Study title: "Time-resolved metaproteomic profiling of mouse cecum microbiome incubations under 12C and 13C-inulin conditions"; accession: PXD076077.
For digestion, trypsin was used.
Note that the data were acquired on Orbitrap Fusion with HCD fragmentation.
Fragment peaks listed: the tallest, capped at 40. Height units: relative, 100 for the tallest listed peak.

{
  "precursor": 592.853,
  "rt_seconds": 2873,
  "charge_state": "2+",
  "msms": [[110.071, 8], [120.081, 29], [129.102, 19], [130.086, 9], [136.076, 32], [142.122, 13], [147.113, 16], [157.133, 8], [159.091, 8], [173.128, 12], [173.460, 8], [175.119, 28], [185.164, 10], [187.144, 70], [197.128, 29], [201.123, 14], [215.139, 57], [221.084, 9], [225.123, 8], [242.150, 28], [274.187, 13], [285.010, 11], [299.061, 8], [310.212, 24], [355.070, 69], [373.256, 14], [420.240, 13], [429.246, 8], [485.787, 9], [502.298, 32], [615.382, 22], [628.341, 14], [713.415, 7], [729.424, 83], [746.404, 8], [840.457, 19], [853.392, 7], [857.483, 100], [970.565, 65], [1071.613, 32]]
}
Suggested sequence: ITIQNLEVVR
Confidence: confident, 99%
Mods: none
Elemental formula: C52H93N15O16
Theoretical neutral mass: 1183.6925 Da
Explained intensity: 66%
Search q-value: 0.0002
Residues whose order the peaks leave open: none
Peak annotations: 175.119 = y1, 187.144 = a2, 197.128 = b2-H2O, 215.139 = b2, 242.150 = int. IQ, 274.187 = y2, 310.212 = b3-H2O, 373.256 = y3, 420.240 = y7-H2O 2+, 429.246 = y7 2+, 485.787 = y8 2+, 502.298 = y4, 615.382 = y5, 729.424 = y6, 840.457 = y7-NH3, 857.483 = y7, 970.565 = y8, 1071.613 = y9